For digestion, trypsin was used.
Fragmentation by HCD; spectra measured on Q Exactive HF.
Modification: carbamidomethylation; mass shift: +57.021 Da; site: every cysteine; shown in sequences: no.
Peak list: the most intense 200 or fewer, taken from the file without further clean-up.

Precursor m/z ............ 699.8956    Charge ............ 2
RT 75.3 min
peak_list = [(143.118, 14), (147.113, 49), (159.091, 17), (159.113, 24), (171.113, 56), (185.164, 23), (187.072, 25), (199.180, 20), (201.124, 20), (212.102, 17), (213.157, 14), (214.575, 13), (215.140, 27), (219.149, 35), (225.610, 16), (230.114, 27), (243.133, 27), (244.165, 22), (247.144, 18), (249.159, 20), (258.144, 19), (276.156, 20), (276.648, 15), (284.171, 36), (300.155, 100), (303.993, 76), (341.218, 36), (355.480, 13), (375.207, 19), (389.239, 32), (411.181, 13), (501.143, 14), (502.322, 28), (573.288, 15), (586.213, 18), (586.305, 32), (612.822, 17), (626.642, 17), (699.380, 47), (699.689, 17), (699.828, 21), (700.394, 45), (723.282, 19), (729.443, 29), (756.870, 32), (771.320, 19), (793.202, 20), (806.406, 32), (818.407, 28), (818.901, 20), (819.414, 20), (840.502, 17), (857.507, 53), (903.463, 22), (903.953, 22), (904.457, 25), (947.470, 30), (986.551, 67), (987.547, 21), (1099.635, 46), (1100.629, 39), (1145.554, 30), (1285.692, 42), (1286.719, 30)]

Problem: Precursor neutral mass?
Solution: The value is 1397.777 Da, the product of (m/z − 1.00728) and 2.

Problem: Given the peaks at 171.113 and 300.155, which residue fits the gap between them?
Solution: Gap: 129.042 | Match: glutamate (E) | Residue mass: 129.043

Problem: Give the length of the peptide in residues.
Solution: Residue count: 12.

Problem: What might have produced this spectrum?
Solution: IGELEQNLLLEK, almost certain, 99%

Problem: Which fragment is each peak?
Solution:
ion	m/z
y1	147.113
y2	276.156
y3	389.239
y4	502.322
y6	729.443
y7	857.507
y8	986.551
y9	1099.635
y11	1285.692
b2	171.113
b3	300.155
y2-H2O	258.144
a2	143.118
int(NLL)	341.218
y8 13C	987.547
y9 13C	1100.629

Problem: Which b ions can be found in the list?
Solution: b2 and b3.

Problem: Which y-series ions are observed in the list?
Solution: y1, y2, y3, y4, y6, y7, y8, y9 and y11.